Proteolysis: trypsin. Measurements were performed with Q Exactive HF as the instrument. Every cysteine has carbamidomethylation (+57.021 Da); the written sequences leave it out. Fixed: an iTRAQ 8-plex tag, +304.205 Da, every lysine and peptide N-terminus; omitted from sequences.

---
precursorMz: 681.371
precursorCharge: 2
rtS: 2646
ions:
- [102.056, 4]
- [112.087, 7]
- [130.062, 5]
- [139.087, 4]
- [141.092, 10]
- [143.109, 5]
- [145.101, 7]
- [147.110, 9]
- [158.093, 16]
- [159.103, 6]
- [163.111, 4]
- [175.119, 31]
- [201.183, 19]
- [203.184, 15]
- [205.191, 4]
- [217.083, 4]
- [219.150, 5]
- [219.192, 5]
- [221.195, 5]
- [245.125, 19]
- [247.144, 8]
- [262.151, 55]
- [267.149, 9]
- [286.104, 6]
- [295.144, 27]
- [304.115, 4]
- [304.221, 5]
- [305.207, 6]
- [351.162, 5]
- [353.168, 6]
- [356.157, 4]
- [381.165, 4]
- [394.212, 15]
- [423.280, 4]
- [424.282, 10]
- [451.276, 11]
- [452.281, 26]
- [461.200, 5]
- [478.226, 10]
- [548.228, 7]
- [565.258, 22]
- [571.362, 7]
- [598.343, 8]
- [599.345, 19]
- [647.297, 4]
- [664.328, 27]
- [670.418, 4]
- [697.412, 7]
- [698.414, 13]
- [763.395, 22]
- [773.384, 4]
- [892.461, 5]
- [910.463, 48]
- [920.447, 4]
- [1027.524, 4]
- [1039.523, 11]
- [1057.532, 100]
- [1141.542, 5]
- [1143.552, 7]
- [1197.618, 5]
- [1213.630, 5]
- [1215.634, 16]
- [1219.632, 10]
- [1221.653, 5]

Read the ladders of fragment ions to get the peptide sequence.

The 2+ precursor ion, m/z 681.371, has neutral mass 1360.727 Da.

Reading from the C-terminal end, the y series starts at water plus a proton (19.018):
y1 175.119: +156.101 = R
y2 262.151: +87.032 = S
y4 478.226: +216.075 = a gap (could be D + T, or E + S, in either order)
y5 565.258: +87.032 = S
y6 664.328: +99.070 = V
y7 763.395: +99.067 = V
y8 910.463: +147.068 = F
How far from the last y ion to MH+? 451.27 = F with the terminal +304.21

b series | from N-terminus | start H+ (1.007):
b1 452.281: +451.274 = F with the terminal +304.21
b2 599.345: +147.064 = F
b3 698.414: +99.069 = V

So far the sequence reads FFVVS(216.075 Da)SR, with masses in place of the unread parts.

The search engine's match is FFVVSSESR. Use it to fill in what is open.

The gap of 216.075 is SE, calculated 216.075.
The whole peptide comes to 1360.729 Da, against 1360.727 measured.

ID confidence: firm, 99%
Ion assignments: 102.056: imm(E) | 112.087: imm(R-17) | 158.093: y1-17 | 175.119: y1 | 217.083: int. SE | 219.150: int. FV-28 | 245.125: y2-17 | 247.144: int. FV | 262.151: y2 | 286.104: int. SSE-18 | 304.115: int. SSE | 452.281: b1 | 461.200: y4-17 | 478.226: y4 | 548.228: y5-17 | 565.258: y5 | 599.345: b2 | 647.297: y6-17 | 664.328: y6 | 670.418: a3 | 698.414: b3 | 763.395: y7 | 892.461: y8-18 | 910.463: y8